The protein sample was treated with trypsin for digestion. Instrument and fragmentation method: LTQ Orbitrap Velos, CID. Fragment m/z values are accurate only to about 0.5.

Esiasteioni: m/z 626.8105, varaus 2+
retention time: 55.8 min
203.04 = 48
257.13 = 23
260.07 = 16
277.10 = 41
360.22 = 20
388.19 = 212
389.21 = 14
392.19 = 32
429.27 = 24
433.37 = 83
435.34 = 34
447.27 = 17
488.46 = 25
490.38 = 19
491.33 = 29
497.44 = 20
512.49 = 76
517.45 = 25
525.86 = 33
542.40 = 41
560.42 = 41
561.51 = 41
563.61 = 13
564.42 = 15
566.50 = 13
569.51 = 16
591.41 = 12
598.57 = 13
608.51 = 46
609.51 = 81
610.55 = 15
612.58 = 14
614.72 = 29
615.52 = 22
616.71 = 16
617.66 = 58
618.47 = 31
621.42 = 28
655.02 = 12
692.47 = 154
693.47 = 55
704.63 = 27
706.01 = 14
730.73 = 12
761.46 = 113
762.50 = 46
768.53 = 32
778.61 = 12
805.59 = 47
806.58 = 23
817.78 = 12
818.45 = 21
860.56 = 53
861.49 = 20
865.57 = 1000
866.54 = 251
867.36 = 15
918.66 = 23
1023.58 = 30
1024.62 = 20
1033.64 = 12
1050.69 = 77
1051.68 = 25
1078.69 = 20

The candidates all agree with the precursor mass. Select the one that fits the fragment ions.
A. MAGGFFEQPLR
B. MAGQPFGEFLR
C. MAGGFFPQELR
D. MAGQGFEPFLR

MAGQPFGEFLR, candidate B. The counts of b and y ions that match are 7 for A, 15 for B, 7 for C and 12 for D.

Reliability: 0.99
Fragment assignments: 203.04 (b2) | 360.22 (a4) | 388.19 (b4) | 389.21 (b4 iso1) | 433.37 (y7²⁺) | 435.34 (y3) | 497.44 (y8²⁺) | 525.86 (y9²⁺) | 561.51 (y10²⁺) | 621.42 (y5) | 768.53 (y6) | 818.45 (b8) | 865.57 (y7) | 866.54 (y7 iso1)